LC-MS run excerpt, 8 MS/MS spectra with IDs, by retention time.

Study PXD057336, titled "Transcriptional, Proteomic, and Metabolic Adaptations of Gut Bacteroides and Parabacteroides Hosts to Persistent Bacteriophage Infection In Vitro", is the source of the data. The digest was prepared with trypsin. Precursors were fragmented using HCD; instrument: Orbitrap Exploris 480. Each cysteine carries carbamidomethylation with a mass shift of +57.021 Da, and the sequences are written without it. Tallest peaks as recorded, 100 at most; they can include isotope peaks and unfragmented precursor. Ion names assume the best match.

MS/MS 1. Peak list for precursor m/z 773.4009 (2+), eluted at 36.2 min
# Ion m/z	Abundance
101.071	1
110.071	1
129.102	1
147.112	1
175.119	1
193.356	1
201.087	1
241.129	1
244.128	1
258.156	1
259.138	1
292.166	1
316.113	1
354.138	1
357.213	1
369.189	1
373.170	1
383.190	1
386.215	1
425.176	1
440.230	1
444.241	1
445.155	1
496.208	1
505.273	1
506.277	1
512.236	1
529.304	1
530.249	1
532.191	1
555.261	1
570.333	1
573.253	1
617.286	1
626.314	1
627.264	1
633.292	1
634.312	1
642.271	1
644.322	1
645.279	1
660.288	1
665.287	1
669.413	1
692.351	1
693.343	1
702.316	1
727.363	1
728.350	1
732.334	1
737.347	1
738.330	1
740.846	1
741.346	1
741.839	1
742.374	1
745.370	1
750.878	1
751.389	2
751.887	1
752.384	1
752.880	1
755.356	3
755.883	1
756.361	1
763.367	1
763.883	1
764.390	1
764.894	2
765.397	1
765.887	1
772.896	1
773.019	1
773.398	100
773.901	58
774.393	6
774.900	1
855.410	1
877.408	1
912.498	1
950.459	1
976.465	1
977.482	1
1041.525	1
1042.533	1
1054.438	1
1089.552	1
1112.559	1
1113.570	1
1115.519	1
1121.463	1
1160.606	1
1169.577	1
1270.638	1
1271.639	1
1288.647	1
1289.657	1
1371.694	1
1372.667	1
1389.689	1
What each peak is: 175.119 is y1 +R; 505.273 is y5; 634.312 is y6 +E; 763.367 is y7 +E; 877.408 is y8 +N; 976.465 is y9 +V; 1089.552 is y10 +I; 1160.606 is y11 +A; 1288.647 is y12 +Q; 258.156 is b2 +TR; 386.215 is b3 +Q; 570.333 is b5 +AI; 669.413 is b6 +V; 912.498 is b8 +NE; 1041.525 is b9 +E; 1112.559 is b10 +A; 1169.577 is b11 +G; 1270.638 is b12 +T; 1371.694 is b13 +T; 259.138 is y2-NH3; 617.286 is y6-NH3; 373.170 is y7-H2O 2+; 241.129 is b2-NH3; 369.189 is b3-NH3; 440.230 is b4-NH3; 764.390 is p-H2O 2+; 764.894 is p-NH3 2+; 773.398 is p 2+; 101.071 is immonium Q; 506.277 is y5 M+1; 765.397 is p-NH3 2+ M+1; 773.901 is p 2+ M+1; 1042.533 is b9 M+1; 1113.570 is b10 M+1; 1271.639 is b12 M+1; 1289.657 is y12 M+1
Sequence: TRQAIVNEEAGTTR
Reliability: 99%
Next best: none found
Molecular formula: C62H108N22O24
Residues the ladder does not order: T1-R2

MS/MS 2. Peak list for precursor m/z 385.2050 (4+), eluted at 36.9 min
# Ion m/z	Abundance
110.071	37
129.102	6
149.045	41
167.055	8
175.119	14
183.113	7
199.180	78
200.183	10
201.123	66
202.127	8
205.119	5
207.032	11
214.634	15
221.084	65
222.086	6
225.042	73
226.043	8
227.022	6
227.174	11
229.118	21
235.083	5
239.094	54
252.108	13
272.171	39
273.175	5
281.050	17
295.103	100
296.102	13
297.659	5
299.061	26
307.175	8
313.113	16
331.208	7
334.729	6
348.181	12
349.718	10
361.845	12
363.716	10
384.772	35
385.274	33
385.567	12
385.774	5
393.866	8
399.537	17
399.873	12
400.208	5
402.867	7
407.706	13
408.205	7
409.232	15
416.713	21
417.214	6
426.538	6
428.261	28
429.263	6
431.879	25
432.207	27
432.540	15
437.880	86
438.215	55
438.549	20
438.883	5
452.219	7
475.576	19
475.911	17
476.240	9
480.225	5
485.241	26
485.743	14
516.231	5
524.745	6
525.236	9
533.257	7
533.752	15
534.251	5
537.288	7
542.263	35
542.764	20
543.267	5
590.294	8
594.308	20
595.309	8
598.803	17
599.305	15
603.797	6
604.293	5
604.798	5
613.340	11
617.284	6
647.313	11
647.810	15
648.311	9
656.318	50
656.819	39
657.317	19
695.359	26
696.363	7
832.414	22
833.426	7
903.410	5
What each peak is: 175.119 is y1 +R; 272.171 is y2 +P; 409.232 is y3 +H; 205.119 is y3 2+; 537.288 is y4 +Q; 594.308 is y5 +G; 297.659 is y5 2+; 695.359 is y6 +T; 348.181 is y6 2+; 832.414 is y7 +H; 416.713 is y7 2+; 485.241 is y8 2+ +H; 542.263 is y9 2+ +N; 361.845 is y9 3+; 598.803 is y10 2+ +L; 399.537 is y10 3+; 656.318 is y11 2+ +D; 437.880 is y11 3+; 475.576 is y12 3+ +I; 227.174 is b2 +LI; 407.706 is y7-H2O 2+; 533.257 is y9-H2O 2+; 533.752 is y9-NH3 2+; 590.294 is y10-NH3 2+; 647.313 is y11-H2O 2+; 647.810 is y11-NH3 2+; 199.180 is a2; 201.123 is ID-CO internal; 229.118 is ID internal; 252.108 is NH internal; 110.071 is immonium H; 200.183 is a2 M+1; 202.127 is ID-CO internal M+1; 273.175 is y2 M+1; 399.873 is y10 3+ M+1; 400.208 is y10 3+ M+2; 408.205 is y7-H2O 2+ M+1; 417.214 is y7 2+ M+1; 438.215 is y11 3+ M+1; 438.549 is y11 3+ M+2; 438.883 is y11 3+ M+3; 475.911 is y12 3+ M+1; 485.743 is y8 2+ M+1; 534.251 is y9-NH3 2+ M+1; 542.764 is y9 2+ M+1; 543.267 is y9 2+ M+2; 595.309 is y5 M+1; 599.305 is y10 2+ M+1; 648.311 is y11-NH3 2+ M+1; 656.819 is y11 2+ M+1; 657.317 is y11 2+ M+2; 696.363 is y6 M+1
Sequence: LIDLNHHTGQHPR
Reliability: 99%
Next best: none found
Molecular formula: C66H104N24O19
Residues the ladder does not order: none

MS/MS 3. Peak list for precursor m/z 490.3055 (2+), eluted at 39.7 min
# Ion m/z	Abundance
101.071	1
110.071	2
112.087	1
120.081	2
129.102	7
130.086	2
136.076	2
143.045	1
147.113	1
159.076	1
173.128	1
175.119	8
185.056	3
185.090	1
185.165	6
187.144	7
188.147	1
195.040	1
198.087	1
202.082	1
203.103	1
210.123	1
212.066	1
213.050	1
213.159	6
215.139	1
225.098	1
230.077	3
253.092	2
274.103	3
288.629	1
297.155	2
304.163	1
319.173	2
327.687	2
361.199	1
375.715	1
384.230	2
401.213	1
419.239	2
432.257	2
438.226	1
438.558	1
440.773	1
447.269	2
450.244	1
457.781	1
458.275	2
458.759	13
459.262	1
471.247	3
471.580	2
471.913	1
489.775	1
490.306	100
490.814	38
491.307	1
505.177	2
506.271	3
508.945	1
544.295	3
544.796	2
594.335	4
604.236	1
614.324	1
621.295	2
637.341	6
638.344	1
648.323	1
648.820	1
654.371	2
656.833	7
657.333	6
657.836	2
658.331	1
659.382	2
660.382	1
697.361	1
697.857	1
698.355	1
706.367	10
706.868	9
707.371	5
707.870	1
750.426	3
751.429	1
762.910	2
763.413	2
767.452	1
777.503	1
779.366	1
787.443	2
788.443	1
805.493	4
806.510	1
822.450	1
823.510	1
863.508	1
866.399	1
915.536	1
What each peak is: 175.119 is y1 +R; 304.163 is y2 +E; 401.213 is y3 +P; 654.371 is y5 +PR; 327.687 is y5 2+; 767.452 is y6 +L; 384.230 is y6 2+; 440.773 is y7 2+ +L; 213.159 is b2 +VL; 805.493 is b7; 637.341 is y5-NH3; 319.173 is y5-NH3 2+; 750.426 is y6-NH3; 375.715 is y6-NH3 2+; 863.508 is y7-NH3; 432.257 is y7-NH3 2+; 185.165 is a2; 777.503 is a7; 490.306 is p 2+; 112.087 is immonium R-NH3; 638.344 is y5-NH3 M+1; 751.429 is y6-NH3 M+1
Sequence: VLLPRPER
Reliability: 99%
Next best: none found
Molecular formula: C44H78N14O11
Taxon: Bacteroides intestinalis
Residues the ladder does not order: P4-R5

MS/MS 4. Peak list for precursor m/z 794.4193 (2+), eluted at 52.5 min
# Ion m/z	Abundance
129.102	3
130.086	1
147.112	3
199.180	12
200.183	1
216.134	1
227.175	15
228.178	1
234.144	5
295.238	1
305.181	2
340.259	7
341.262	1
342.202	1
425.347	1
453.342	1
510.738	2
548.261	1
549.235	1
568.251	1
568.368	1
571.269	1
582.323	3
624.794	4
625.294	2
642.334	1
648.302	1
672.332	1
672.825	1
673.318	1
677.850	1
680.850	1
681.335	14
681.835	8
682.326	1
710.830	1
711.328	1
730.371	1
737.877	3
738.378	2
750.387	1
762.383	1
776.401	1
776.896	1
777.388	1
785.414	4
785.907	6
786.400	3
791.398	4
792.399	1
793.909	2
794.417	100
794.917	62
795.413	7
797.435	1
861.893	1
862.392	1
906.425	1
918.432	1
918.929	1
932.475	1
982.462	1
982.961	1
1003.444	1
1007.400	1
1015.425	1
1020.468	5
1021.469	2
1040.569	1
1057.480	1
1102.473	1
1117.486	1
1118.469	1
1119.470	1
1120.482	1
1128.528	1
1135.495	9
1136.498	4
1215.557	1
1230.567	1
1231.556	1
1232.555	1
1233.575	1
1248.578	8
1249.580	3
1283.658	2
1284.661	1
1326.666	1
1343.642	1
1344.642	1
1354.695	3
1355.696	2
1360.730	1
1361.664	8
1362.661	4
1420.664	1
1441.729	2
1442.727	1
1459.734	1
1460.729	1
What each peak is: 147.112 is y1 +K; 234.144 is y2 +S; 305.181 is y3 +A; 548.261 is y5 +NE; 791.398 is y7 +SR; 906.425 is y8 +D; 1020.468 is y9 +N; 510.738 is y9 2+; 1135.495 is y10 +D; 568.251 is y10 2+; 1248.578 is y11 +L; 624.794 is y11 2+; 1361.664 is y12 +L; 681.335 is y12 2+; 737.877 is y13 2+ +I; 227.175 is b2 +LI; 340.259 is b3 +L; 453.342 is b4 +L; 568.368 is b5 +D; 797.435 is b7 +ND; 1040.569 is b9 +SR; 1283.658 is b11 +NE; 642.334 is b11 2+; 1354.695 is b12 +A; 677.850 is b12 2+; 1441.729 is b13 +S; 129.102 is y1-H2O; 130.086 is y1-NH3; 216.134 is y2-H2O; 1003.444 is y9-NH3; 1117.486 is y10-H2O; 1118.469 is y10-NH3; 1230.567 is y11-H2O; 1231.556 is y11-NH3; 1343.642 is y12-H2O; 1344.642 is y12-NH3; 672.332 is y12-H2O 2+; 672.825 is y12-NH3 2+; 199.180 is a2; 425.347 is a4; 785.414 is p-H2O 2+; 785.907 is p-NH3 2+; 794.417 is p 2+; 342.202 is LLD internal; 200.183 is a2 M+1; 228.178 is b2 M+1; 341.262 is b3 M+1; 625.294 is y11 2+ M+1; 681.835 is y12 2+ M+1; 738.378 is y13 2+ M+1; 792.399 is y7 M+1; 794.917 is p 2+ M+1; 795.413 is p 2+ M+2; 1021.469 is y9 M+1; 1119.470 is y10-NH3 M+1; 1120.482 is y10-NH3 M+2; 1136.498 is y10 M+1; 1232.555 is y11-NH3 M+1; 1249.580 is y11 M+1; 1284.661 is b11 M+1; 1355.696 is b12 M+1; 1362.661 is y12 M+1; 1442.727 is b13 M+1
Sequence: LILLDNDSRNEASK
Reliability: 99%
Next best: none found
Molecular formula: C66H114N20O25
Residues the ladder does not order: S8-R9, N10-E11

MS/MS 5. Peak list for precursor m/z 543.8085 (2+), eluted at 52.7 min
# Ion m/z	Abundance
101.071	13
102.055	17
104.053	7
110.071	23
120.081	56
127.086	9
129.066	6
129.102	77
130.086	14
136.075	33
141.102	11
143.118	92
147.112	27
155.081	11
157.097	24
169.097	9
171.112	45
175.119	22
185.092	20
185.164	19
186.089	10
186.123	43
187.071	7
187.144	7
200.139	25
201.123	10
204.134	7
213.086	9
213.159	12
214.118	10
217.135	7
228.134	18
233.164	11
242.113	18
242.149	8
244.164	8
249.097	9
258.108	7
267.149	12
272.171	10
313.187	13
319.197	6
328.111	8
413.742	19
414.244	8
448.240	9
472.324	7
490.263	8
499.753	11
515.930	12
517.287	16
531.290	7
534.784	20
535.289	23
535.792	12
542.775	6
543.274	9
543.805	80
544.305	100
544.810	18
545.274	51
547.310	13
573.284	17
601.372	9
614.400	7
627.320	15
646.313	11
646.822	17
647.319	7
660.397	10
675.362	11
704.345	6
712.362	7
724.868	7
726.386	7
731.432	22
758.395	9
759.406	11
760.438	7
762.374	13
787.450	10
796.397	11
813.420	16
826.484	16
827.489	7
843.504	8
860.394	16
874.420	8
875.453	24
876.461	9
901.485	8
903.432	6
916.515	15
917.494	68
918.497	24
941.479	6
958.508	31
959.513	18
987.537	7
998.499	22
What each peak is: 147.112 is y1 +K; 319.197 is y3 +TA; 675.362 is y7; 916.515 is y10 +AAV; 987.537 is y11 +A; 171.112 is b2 +VA; 242.149 is b3 +A; 313.187 is b4 +A; 129.102 is y1-H2O; 130.086 is y1-NH3; 200.139 is y2-H2O; 201.123 is y2-NH3; 143.118 is a2; 535.289 is p-NH3 2+; 535.792 is p-NH3 2+ M+1
Sequence: VAAAVLADGTAK
Reliability: 99%
Next best: none found
Molecular formula: C47H83N13O16
Residues the ladder does not order: L6-G9, T10-A11

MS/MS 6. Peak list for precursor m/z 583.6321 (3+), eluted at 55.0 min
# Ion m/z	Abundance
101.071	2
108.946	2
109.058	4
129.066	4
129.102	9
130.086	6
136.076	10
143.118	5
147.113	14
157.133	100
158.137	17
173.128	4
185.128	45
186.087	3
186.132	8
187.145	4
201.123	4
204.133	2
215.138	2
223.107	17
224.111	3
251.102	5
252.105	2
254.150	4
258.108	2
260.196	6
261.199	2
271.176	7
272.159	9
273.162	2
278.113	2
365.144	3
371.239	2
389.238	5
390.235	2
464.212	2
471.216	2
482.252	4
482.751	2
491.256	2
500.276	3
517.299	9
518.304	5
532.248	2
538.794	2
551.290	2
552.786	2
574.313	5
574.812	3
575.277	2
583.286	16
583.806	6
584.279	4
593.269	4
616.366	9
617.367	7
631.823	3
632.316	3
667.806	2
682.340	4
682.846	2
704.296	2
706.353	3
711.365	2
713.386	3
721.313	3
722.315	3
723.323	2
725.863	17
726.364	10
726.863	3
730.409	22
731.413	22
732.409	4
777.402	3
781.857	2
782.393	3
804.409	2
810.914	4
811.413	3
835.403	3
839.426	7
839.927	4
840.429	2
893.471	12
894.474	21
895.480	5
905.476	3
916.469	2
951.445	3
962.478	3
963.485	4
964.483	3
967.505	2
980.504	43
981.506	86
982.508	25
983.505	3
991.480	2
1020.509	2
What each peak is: 147.113 is y1 +K; 593.269 is y5; 706.353 is y6 +L; 905.476 is y8 +KA; 1020.509 is y9 +D; 575.277 is y10 2+ +E; 631.823 is y11 2+ +L; 682.340 is y12 2+ +T; 725.863 is y13 2+ +S; 782.393 is y14 2+ +I; 810.914 is y15 2+ +G; 839.426 is y16 2+ +G; 129.066 is b2 +AG; 186.087 is b3 +G; 129.102 is y1-H2O; 130.086 is y1-NH3; 711.365 is b8-H2O; 101.071 is a2; 682.846 is y12 2+ M+1; 726.364 is y13 2+ M+1; 726.863 is y13 2+ M+2; 811.413 is y15 2+ M+1; 839.927 is y16 2+ M+1; 840.429 is y16 2+ M+2
Sequence: AGGISTLEDKALGCTQK
Reliability: 90%
Next best: none found
Molecular formula: C72H125N21O27S
Residues the ladder does not order: K10-A11, G13-Q16
Probably mixed in: ALSYNVQEIK (2+), giving 185.128 is b2; 260.196 is y2; 272.159 is b3; 389.238 is y3; 517.299 is y4; 616.366 is y5; 730.409 is y6; 893.471 is y7; 980.504 is y8

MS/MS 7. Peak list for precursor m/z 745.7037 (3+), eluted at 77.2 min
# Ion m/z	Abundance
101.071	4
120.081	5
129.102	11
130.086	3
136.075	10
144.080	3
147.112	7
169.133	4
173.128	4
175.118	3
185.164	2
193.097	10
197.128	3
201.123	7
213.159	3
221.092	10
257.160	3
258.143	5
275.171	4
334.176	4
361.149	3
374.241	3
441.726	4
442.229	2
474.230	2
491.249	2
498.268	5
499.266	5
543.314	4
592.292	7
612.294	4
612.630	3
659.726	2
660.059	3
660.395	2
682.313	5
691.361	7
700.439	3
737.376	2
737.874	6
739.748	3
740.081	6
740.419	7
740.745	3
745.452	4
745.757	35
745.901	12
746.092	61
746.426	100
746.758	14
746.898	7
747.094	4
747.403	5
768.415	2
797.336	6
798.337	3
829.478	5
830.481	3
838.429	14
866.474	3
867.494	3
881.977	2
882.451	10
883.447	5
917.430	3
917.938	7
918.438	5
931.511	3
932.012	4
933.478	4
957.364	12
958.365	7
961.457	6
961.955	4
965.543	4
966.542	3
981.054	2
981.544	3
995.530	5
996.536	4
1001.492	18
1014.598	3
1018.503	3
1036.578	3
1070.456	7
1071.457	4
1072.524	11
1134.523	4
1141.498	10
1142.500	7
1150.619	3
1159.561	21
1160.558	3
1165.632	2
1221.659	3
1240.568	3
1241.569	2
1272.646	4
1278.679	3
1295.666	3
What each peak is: 175.118 is y1 +R; 682.313 is y5; 797.336 is y6 +D; 957.364 is y7 +C; 1070.456 is y8 +L; 1141.498 is y9 +A; 1240.568 is y10 +V; 882.451 is b8; 441.726 is b8 2+; 995.530 is b9 +I; 498.268 is b9 2+; 1165.632 is b11 +VA; 101.071 is immonium Q; 120.081 is immonium F; 136.075 is immonium Y; 442.229 is b8 2+ M+1; 798.337 is y6 M+1; 883.447 is b8 M+1; 958.365 is y7 M+1; 996.536 is b9 M+1; 1071.457 is y8 M+1; 1142.500 is y9 M+1; 1241.569 is y10 M+1
Sequence: FTHIPGTQIVALCDYEQSR
Reliability: 99%
Next best: none found
Molecular formula: C98H151N27O31S
Residues the ladder does not order: F1-Q8, Y15-S18

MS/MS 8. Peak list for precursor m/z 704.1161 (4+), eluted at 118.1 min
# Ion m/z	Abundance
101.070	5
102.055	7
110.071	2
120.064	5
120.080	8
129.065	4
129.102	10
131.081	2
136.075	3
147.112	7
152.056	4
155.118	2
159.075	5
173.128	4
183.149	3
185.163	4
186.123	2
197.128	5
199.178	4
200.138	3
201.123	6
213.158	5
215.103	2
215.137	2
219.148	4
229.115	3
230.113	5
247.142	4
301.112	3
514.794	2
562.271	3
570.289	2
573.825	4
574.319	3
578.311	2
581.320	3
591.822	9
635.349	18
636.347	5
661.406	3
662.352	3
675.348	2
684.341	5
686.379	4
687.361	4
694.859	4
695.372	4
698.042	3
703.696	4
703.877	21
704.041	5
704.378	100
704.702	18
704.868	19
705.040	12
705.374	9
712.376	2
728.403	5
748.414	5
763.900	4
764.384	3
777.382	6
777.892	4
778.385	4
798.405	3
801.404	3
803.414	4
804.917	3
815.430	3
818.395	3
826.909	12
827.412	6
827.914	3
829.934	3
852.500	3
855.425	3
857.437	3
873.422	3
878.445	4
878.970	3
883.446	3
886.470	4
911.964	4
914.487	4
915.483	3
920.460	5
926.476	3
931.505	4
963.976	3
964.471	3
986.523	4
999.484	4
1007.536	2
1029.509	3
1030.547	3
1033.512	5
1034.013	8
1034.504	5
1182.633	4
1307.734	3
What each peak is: 147.112 is y1 +K; 635.349 is y7; 581.320 is y13 2+; 695.372 is y15 2+ +EV; 914.487 is y19 2+; 777.382 is b13 2+; 826.909 is b14 2+ +V; 883.446 is b15 2+ +I; 911.964 is b16 2+ +G; 1033.512 is b19 2+ +AGD; 129.102 is y1-H2O; 1030.547 is y12-H2O; 686.379 is y15-H2O 2+; 818.395 is b14-NH3 2+; 301.112 is GAGD internal; 101.070 is immonium Q; 102.055 is immonium E; 110.071 is immonium H; 120.080 is immonium F; 636.347 is y7 M+1; 827.412 is b14 2+ M+1; 827.914 is b14 2+ M+2; 1034.013 is b19 2+ M+1
Sequence: LFQMHSNKQNPVEVIGAGDIGAGVGFK
Reliability: 90%
Next best: none found
Molecular formula: C125H197N35O37S
Residues the ladder does not order: L1-K8, Q9-V12, A17-D19, G21-F26